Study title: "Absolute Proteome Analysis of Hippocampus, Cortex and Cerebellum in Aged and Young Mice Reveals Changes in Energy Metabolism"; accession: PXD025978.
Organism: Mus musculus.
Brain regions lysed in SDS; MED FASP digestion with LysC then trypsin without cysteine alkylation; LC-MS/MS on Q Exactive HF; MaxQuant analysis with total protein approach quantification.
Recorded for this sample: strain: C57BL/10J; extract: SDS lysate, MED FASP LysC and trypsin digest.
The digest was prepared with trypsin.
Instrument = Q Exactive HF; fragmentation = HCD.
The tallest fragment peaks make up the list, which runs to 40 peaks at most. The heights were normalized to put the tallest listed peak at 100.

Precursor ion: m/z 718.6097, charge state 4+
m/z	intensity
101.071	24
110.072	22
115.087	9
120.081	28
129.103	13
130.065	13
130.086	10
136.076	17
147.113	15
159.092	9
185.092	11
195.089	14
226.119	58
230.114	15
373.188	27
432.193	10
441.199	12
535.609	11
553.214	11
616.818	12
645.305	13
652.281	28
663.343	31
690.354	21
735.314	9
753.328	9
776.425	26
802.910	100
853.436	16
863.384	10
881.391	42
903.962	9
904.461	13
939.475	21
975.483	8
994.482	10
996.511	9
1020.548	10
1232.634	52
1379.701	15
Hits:
* GHN(+0.98)GWVTQIATTPQFPDMILSASRDK (prob. 95%)
Elemental formula: C126H195N35O40S
Calculated monoisotopic mass: 2870.4021 Da
Precursor error: +2.6 ppm
Matched intensity: 90%
Backbone bonds with an ion: 15 of 25
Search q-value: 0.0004
Residues whose order the peaks leave open: G1-H2, N3-W5, P13-Q14, P16-D17, M18-I19, S21-D25
Fragment ions: 147.113 is y1, 663.343 is y6, 776.425 is y7, 1020.548 is y9, 1232.634 is y11, 616.818 is y11++, 1379.701 is y12, 690.354 is y12++, 802.910 is y14++, 535.609 is y14+++, 853.436 is y15++, 903.962 is y16++, 939.475 is y17++, 195.089 is b2, 553.214 is b5, 652.281 is b6, 753.328 is b7, 881.391 is b8, 441.199 is b8++, 994.482 is b9, 129.103 is y1-H2O, 130.086 is y1-NH3, 735.314 is b7-H2O, 863.384 is b8-H2O, 432.193 is b8-H2O++, 226.119 is internal PQ, 230.114 is internal TQ, 373.188 is internal PQF, 101.071 is immonium Q, 110.072 is immonium H, 120.081 is immonium F, 159.092 is immonium W, 904.461 is y16++ iso1